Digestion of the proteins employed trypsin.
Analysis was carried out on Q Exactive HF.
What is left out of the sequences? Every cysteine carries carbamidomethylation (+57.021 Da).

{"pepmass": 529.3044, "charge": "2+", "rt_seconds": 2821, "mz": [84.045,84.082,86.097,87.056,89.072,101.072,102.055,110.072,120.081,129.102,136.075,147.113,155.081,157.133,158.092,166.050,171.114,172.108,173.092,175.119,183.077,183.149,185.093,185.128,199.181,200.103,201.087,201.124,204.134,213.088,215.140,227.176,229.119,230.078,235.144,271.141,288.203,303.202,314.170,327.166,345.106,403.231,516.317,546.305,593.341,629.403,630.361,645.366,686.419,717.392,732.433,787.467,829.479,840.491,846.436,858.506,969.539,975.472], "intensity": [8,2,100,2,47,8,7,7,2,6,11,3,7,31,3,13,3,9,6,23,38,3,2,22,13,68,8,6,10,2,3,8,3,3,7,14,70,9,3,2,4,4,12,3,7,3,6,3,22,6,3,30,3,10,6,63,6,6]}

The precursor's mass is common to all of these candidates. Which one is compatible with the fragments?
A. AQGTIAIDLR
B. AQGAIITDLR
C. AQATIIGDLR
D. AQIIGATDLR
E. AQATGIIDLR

AQATGIIDLR, option E. b and y ions with a match: 6 for A, 5 for B, 8 for C, 5 for D and 10 for E.

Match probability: 99%
What each peak is: {"imm. Q-NH3": 84.045, "imm. L/I": 86.097, "imm. Q": 101.072, "int. AT-H2O": 155.081, "y1-NH3+": 158.092, "int. GI": 171.114, "a2+": 172.108, "int. AT": 173.092, "y1+": 175.119, "b2-NH3+": 183.077, "int. II-CO": 199.181, "b2+": 200.103, "int. ID-CO": 201.124, "int. II": 227.176, "int. ID": 229.119, "b3+": 271.141, "y2+": 288.203, "y3+": 403.231, "y4+": 516.317, "y5+": 629.403, "y6+": 686.419, "y7+": 787.467, "y8-H2O+": 840.491, "y8+": 858.506, "y9-NH3+": 969.539}
Probable co-eluting peptide: ALLAELEESPEKTR, 3+, precursor 529.28. Ions: b2+ 185.128, y5+ 630.361, y6+ 717.392, y7+ 846.436, y8+ 975.472